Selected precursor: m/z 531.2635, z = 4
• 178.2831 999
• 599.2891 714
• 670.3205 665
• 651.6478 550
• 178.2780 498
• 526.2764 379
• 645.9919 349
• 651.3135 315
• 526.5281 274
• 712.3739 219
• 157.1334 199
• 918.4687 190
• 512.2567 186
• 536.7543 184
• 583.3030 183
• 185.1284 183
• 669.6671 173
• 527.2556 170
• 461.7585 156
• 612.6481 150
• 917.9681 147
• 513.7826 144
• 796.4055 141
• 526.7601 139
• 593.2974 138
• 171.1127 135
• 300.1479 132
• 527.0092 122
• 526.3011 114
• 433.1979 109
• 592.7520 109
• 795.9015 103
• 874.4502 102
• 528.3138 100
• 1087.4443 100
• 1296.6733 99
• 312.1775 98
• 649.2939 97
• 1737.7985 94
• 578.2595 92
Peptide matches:
1) LGNGFHAETESGPLISAEHR, 90%
Calculated monoisotopic mass: 2121.0239 Da; Explained intensity: 41%; Bonds covered: 8 of 19; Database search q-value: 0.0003; Species: Bacillus subtilis
Peaks accounted for: 171.1127 b2, 300.1479 y5²⁺, 312.1775 y2, 461.7585 y8²⁺, 512.2567 y4, 526.7601 precursor-H2O⁴⁺, 527.0092 precursor-NH3⁴⁺, 527.2556 precursor-NH3⁴⁺ 13C, 599.2891 y5, 649.2939 b13²⁺, 651.3135 y18³⁺, 651.6478 y18³⁺ 13C, 670.3205 y19³⁺, 712.3739 y6

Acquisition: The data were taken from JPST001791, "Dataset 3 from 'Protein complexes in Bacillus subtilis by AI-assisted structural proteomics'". The sample derives from Bacillus subtilis subsp. subtilis str. 168. Sample conditions: strain: 168; material: cells, soluble proteome; treatment: in-cell crosslinking with DSSO; extract: crosslinked peptides enriched by cation exchange and size exclusion chromatography. Digestion protease: trypsin. MS used: Orbitrap Fusion Lumos.